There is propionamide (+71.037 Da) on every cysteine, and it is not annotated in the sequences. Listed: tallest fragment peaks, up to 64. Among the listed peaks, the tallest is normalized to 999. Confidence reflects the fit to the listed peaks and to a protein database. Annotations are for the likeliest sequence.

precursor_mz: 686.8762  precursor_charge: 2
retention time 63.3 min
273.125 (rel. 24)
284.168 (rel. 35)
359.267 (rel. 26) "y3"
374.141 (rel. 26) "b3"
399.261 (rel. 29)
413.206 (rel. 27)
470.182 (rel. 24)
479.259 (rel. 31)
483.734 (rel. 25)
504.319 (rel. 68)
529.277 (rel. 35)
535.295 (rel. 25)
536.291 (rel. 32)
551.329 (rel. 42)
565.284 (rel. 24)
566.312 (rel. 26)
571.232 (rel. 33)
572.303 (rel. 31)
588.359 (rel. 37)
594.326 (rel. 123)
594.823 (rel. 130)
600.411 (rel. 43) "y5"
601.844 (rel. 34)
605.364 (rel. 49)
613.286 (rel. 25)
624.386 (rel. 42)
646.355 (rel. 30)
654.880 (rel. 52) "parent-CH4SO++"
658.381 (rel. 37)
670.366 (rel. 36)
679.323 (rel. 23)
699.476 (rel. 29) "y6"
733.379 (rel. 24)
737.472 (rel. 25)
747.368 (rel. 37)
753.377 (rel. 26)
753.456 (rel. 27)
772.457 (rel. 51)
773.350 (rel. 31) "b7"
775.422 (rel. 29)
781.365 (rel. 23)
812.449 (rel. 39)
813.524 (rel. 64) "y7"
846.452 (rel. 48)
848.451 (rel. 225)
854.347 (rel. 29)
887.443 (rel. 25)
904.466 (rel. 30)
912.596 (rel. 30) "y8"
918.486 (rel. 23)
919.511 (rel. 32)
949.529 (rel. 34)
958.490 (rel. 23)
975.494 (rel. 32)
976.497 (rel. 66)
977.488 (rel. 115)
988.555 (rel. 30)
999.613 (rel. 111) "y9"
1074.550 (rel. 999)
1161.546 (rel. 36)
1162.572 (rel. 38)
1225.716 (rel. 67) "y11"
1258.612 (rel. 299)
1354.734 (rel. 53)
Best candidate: M(+15.99)PESVNVLQIVK
Est. probability: 0.90
Theoretical neutral mass: 1371.7432 Da | Backbone bonds with an ion: 7 of 11 | Organism: Homo sapiens | Neutral mass: 1371.738 Da | Residues the ladder does not order: P2-E3, L8-Q9, I10-K12

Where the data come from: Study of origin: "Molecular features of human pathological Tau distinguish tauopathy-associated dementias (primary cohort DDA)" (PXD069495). Organism(s): Homo sapiens. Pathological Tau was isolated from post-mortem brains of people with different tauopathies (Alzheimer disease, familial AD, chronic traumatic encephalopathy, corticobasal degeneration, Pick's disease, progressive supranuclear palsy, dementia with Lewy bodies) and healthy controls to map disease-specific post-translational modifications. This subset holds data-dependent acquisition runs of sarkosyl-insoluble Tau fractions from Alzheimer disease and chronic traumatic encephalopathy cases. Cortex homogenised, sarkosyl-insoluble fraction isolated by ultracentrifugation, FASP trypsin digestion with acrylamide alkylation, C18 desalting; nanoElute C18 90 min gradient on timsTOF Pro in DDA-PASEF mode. The sample: material: cerebral cortex; clinical group: Alzheimer disease; extract: sarkosyl-insoluble fraction. The peptides come from proteins digested with trypsin. Mass spectrometer: timsTOF Pro.